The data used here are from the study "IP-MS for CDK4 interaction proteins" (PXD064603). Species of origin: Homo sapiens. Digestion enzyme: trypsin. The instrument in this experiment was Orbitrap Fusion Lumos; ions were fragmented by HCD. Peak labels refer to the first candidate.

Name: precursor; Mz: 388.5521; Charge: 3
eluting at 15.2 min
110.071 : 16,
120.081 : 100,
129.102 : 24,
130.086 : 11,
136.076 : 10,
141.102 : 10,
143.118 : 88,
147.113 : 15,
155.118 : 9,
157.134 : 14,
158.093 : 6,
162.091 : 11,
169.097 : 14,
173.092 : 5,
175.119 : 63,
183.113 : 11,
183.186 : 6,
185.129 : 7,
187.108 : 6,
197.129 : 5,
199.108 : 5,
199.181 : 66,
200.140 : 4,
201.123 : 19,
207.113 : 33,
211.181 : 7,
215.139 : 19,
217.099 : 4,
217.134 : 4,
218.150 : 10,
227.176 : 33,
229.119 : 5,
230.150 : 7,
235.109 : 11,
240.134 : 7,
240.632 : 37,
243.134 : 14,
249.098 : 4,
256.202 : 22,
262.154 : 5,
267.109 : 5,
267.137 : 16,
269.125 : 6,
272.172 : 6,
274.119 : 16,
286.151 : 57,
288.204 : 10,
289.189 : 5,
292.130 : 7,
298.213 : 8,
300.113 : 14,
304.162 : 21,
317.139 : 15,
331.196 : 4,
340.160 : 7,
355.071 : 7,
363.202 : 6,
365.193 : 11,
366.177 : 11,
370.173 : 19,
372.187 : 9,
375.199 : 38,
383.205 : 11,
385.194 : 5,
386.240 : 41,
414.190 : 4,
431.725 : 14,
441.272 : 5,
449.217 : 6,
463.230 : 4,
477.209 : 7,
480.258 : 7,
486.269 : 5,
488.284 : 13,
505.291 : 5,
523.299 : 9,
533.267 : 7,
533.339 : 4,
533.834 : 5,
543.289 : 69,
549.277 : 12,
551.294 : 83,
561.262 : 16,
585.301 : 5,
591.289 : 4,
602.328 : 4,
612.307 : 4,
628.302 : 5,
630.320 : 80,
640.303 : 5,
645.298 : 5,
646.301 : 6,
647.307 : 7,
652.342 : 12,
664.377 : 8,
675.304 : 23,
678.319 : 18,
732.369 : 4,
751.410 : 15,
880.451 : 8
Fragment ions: imm. H = 110.07, y1-H2O = 129.10, y1-NH3 = 130.09, y1 = 147.11, a2 = 199.18, y2-H2O = 200.14, y2-NH3 = 201.12, y2 = 218.15, b2 = 227.18, y5^2 = 262.15, y3 = 289.19, y4 = 386.24, y5 = 523.30, y6 = 652.34, y7 = 751.41
Best candidate: LLE(cam)VEHPAAK 0.45 / (cam)-LLEVEHPAAK 0.25 / other 0.30
Neutral mass: 1162.634 Da